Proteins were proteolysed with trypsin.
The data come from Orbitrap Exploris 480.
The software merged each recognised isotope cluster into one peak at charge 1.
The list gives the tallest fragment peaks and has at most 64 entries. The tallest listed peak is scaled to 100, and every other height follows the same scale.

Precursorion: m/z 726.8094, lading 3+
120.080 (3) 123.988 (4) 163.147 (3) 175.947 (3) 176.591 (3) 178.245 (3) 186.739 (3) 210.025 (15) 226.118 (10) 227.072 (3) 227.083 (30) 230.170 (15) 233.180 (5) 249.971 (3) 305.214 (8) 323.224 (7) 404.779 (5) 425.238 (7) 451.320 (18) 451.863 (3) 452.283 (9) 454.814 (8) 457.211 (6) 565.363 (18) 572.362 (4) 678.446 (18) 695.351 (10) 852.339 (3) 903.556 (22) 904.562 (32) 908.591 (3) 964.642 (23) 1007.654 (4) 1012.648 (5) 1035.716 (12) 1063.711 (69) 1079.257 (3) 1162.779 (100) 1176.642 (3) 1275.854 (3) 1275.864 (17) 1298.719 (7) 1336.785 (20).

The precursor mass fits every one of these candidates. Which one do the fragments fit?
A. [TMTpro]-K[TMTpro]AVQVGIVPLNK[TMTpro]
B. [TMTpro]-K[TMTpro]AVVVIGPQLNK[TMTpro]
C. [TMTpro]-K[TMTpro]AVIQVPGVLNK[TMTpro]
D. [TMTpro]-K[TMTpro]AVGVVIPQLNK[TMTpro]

The answer is D. Tally of matched b and y ions: 4 for A, 7 for B, 4 for C and 10 for D.

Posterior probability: 0.99
Annotation:
  226.118 int(PQ)
  305.214 intact tag
  404.779 b2 2+
  451.320 y1
  452.283 y5 2+
  565.363 y2
  678.446 y3
  903.556 y5
  964.642 b4
  1035.716 a5
  1063.711 b5
  1162.779 b6
  1275.864 b7